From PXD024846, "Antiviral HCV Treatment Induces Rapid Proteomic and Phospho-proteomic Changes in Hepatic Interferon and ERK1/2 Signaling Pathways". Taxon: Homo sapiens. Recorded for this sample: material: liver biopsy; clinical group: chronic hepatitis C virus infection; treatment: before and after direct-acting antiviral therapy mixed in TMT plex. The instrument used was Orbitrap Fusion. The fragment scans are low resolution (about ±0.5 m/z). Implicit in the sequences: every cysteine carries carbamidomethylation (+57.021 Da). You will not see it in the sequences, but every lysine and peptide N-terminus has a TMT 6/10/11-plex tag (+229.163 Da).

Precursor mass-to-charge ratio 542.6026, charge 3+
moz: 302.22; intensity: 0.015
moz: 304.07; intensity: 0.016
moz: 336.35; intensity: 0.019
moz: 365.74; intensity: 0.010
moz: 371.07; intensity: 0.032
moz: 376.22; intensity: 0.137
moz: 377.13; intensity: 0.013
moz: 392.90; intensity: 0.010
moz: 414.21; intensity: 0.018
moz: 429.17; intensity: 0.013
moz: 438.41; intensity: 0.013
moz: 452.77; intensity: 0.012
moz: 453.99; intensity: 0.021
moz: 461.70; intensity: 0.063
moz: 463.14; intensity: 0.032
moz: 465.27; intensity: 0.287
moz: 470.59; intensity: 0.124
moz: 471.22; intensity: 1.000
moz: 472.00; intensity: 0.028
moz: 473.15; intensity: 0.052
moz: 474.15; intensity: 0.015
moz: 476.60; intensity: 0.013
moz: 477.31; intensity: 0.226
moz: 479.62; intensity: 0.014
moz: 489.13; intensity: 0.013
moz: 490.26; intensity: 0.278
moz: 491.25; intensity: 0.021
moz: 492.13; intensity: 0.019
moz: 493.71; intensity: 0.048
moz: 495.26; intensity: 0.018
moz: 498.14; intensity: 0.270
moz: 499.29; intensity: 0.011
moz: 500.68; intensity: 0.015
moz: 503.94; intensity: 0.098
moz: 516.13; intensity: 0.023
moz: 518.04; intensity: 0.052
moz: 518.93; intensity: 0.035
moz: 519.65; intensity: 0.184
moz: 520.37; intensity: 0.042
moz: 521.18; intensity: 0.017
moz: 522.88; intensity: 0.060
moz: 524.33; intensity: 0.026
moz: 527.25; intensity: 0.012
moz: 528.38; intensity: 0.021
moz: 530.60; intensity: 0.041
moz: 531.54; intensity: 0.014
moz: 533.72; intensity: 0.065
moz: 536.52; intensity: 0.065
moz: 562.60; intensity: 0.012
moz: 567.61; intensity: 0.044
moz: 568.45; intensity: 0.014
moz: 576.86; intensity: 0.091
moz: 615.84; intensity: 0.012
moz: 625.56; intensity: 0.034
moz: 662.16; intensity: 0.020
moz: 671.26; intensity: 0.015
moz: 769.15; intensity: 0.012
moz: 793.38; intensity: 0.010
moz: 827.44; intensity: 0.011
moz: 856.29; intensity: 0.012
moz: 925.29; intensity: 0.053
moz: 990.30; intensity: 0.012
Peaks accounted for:
471.22	y6-H2O(2+) or y6-NH3(2+)
490.26	y2
519.65	b8-H3PO4(2+)
376.22	y1
576.86	b9-H3PO4(2+)
925.29	b7-H3PO4
463.14	b7-H3PO4(2+)
524.33	b2
491.25	y2 13C
377.13	y1 13C
Proposed peptides:
1. LT(ph)GSTSS(ph)LNK - 40%
2. LT(ph)GSTS(ph)SLNK - 25%
3. LTGS(ph)TSS(ph)LNK - 15%
4. LTGS(ph)TS(ph)SLNK - 10%
Species: Homo sapiens